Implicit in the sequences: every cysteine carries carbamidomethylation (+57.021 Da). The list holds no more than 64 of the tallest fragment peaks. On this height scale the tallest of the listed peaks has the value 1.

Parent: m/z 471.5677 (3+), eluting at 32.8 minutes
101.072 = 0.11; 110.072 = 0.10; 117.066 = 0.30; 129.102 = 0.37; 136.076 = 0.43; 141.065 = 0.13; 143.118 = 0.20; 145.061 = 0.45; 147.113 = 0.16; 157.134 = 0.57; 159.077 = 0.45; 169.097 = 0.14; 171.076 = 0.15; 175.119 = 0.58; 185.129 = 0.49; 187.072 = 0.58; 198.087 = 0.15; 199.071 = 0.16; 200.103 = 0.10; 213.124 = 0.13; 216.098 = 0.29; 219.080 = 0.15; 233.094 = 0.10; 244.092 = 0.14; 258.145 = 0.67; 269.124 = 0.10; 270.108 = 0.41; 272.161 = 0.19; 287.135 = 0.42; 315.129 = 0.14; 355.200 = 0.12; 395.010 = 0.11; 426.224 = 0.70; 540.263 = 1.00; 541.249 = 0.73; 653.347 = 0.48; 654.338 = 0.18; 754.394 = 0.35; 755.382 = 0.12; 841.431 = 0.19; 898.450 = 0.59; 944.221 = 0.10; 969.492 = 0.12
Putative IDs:
1. SGLADAGSTLNGGHR: high, 99%
PTMs: none
Mass error: +0.6 ppm
Intensity explained: 63%
Bond coverage: 10 of 14
Measured neutral mass: 1411.681 Da
Order not fixed by the main ion series: S1-G2, A4-D5, G12-H14
Fragment annotation: immonium H (110.072), a2 (117.066), b2 (145.061), int(LA-CO) (157.134), int(AD-CO) (159.077), y1 (175.119), int(LA) (185.129), int(AD) (187.072), int(AGS-H2O) (198.087), int(AGS) (216.098), int(DAG) (244.092), b3 (258.145), int(ADAG) (315.129), y4 (426.224), y5 (540.263), y6 (653.347), y7 (754.394), y8 (841.431), y9 (898.450), y10 (969.492)

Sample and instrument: The material is from Microbacterium sp. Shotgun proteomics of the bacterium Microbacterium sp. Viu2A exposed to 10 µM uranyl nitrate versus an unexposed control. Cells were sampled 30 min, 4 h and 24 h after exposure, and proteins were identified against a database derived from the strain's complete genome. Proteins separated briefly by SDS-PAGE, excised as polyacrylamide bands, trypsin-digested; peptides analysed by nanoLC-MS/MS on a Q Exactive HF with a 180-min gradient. Conditions of this sample: strain: Viu2A. Peptides were produced with trypsin as the protease. The mass spectrometer used for acquisition was Q Exactive HF.